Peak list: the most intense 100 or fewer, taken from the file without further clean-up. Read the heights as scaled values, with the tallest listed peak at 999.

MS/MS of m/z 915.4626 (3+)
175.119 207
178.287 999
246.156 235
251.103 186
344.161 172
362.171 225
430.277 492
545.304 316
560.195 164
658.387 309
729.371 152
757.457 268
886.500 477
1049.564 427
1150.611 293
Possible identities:
1) EQTFATIAPYTLEETYEVLDAIAR (90%)
PTMs: none
Formula: C124H190N28O42
Theoretical neutral mass: 2743.3592 Da
Intensity explained: 69%
Backbone bonds with an ion: 9 of 23
Observed mass: 2743.366 Da
Stretches of unproven order: E1-E14, A21-I22
What each peak is: y(1) 175.12 | y(2) 246.16 | internal-PYT-H2O 344.16 | internal-PYT 362.17 | y(4) 430.28 | y(5) 545.30 | y(6) 658.39 | y(7) 757.46 | y(8) 886.50 | y(9) 1049.56 | y(10) 1150.61

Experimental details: The sample originates from Escherichia coli. The study develops and validates false-discovery-rate estimation for protein-protein interactions identified by crosslinking mass spectrometry in E. coli. In this dataset, complexes affinity-purified from E. coli K12 strains with endogenously SPA-tagged RpoB, NusG or YacL were crosslinked with the photoactivatable crosslinker sulfo-SDA. Crosslinked peptides were separated by size exclusion and acquired per fraction in duplicate injections to map the binding site of YacL on RNA polymerase. Recorded for this sample: run type: fraction series; strain: K12; material: affinity pull-down eluate from cell lysate; genotype: SPA-tagged nusG; treatment: anti-FLAG pull-down, bait NusG; extract: sulfo-SDA crosslinked tryptic peptides, peptide size exclusion fraction; fraction: SEC fraction 07. For digestion, trypsin was used. Which instrument? Orbitrap Fusion Lumos.